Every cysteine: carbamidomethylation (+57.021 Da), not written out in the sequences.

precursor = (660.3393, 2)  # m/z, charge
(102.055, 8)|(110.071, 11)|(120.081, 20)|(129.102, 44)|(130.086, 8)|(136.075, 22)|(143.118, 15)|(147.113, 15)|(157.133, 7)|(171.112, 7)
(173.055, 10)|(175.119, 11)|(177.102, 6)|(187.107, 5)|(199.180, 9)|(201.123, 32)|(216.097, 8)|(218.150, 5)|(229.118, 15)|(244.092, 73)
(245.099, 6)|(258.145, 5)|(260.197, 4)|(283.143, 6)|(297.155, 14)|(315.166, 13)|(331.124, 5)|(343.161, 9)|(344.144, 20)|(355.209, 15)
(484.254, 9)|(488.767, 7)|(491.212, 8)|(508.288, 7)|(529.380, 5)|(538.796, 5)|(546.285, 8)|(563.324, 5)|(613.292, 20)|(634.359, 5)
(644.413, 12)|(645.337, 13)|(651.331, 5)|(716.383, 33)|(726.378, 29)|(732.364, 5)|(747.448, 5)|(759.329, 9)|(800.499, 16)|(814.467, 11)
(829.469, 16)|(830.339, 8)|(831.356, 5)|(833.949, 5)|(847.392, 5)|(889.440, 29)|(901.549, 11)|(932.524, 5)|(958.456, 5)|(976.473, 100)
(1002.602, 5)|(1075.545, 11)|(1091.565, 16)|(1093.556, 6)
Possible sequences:
1. DIDFIAHSFVR (more likely than not, 75%)
2. DLDFIAHSFVR (less likely, 20%)
Leucine and isoleucine cannot be told apart here.
Neutral mass: 1318.664 Da
Labelled peaks, taking the likeliest candidate:
ion	m/z
y1	175.119
y4	508.288
y5	645.337
y6	716.383
y7	829.469
y8²⁺	488.767
y9	1091.565
y9²⁺	546.285
b2	229.118
b3	344.144
b4	491.212
a2	201.123
precursor-H2O²⁺	651.331
imm H	110.071
imm F	120.081

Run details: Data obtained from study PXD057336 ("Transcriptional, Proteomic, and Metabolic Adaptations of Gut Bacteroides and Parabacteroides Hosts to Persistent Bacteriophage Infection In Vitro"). enzyme=trypsin. Acquisition: HCD on Orbitrap Exploris 480.